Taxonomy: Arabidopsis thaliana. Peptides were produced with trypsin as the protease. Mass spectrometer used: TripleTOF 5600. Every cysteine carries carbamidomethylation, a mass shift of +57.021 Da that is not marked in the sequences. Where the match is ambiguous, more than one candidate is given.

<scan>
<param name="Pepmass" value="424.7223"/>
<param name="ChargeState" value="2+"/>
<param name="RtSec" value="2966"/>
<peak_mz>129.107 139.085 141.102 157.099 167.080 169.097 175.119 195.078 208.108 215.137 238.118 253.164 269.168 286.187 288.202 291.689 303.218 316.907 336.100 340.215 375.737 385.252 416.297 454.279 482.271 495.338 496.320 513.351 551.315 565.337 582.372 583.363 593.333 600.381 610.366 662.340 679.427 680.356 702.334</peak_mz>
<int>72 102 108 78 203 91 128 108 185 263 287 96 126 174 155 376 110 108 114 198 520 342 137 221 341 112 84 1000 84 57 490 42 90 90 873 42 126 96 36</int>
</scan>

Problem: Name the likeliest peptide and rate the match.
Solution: APS[+79.9663]PIRK
Assignment confidence: near certain

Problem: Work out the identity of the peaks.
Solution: 141.10 [a2], 169.10 [b2], 238.12 [b3-H3PO4], 286.19 [y2-NH3], 291.69 [y5-H3PO4²⁺], 303.22 [y2], 336.10 [b3], 340.22 [y6-H3PO4²⁺], 375.74 [p-H3PO4²⁺], 416.30 [y3], 495.34 [y4-H2O], 496.32 [y4-NH3], 513.35 [y4], 582.37 [y5-H3PO4], 662.34 [y5-H2O], 679.43 [y6-H3PO4], 680.36 [y5], 702.33 [b6]

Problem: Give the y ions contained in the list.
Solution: y2, y3, y4 and y5.

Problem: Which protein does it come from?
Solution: Nuclear transport factor 2 (NTF2) family protein with RNA binding (RRM-RBD-RNP motifs) domain-containing protein (At2g03640, F4IT98), residues 255 to 261 (shared; other genes: 3).